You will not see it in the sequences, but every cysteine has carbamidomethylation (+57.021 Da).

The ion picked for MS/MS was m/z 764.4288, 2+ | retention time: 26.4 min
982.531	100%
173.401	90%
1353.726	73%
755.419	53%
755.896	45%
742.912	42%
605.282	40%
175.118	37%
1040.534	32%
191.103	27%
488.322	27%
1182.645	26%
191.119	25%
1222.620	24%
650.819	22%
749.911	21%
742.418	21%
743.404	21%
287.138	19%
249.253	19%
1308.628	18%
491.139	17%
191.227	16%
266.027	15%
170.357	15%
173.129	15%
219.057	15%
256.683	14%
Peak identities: none
Top candidate: no peptide assigned

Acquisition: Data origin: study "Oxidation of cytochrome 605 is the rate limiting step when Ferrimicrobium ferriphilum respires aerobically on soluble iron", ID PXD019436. The sample was prepared from Ferrimicrobium acidiphilum DSM 19497. The sample: run type: fraction series; strain: DSM 19497; material: cells; fraction: basic reverse phase fraction 07. Enzymatic digestion was performed using trypsin. Instrument = Orbitrap Fusion; fragmentation = HCD.